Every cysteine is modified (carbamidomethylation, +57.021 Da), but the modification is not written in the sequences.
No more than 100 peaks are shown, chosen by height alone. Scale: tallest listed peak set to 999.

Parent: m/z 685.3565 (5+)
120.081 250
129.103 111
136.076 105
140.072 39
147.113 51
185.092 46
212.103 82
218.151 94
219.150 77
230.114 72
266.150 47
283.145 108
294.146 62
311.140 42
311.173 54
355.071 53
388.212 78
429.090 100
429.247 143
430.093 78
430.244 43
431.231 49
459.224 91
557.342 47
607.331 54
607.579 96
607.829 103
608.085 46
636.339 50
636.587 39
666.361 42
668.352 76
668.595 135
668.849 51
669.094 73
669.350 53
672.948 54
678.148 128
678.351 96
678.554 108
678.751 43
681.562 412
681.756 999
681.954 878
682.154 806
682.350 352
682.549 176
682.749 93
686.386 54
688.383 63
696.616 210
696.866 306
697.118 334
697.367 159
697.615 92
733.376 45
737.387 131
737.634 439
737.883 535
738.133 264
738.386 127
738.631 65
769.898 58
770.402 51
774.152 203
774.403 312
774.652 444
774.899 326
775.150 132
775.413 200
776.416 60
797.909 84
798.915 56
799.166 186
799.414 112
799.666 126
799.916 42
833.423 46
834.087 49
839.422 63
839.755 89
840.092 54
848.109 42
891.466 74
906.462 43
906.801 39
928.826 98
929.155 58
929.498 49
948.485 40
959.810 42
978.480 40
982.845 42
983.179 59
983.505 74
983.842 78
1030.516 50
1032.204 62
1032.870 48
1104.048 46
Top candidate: QTVFYLEDYLTVRRGEEIYGTISMKPNAK as its M+1 isotope
Conf.: 0.90
Monoisotopic mass: 3420.7388 Da; Share of listed intensity explained: 36%; Cleavages seen: 8 of 28; From protein: Protein arginine N-methyltransferase 8 (PRMT8, Q9NR22); Residues: 337-365; Protein's organism: Homo sapiens; Observed mass: 3421.746 Da (M+1 peak); Stretches of unproven order: Q1-T2, V3-F4, Y5-I22, P26-N27
Matched peaks:
m/z 681.756: p-NH3⁵⁺
m/z 681.954: p-NH3⁵⁺ M+1
m/z 682.154: p-NH3⁵⁺ M+2
m/z 681.562: p-H2O⁵⁺
m/z 682.350: p-NH3⁵⁺ M+3
m/z 120.081: imm(F)
m/z 429.247: y4
m/z 129.103: y1-H2O
m/z 136.076: imm(Y)
m/z 218.151: y2
m/z 459.224: b4-NH3
m/z 212.103: b2-H2O
m/z 388.212: y7²⁺
m/z 230.114: b2
m/z 688.383: y6
m/z 983.179: y25³⁺ M+1
m/z 311.173: b3-H2O
m/z 147.113: y1
m/z 557.342: y5
m/z 982.845: y25³⁺

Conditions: Species sampled: Homo sapiens. Proteins were cut into peptides with trypsin. Dissociation method: HCD.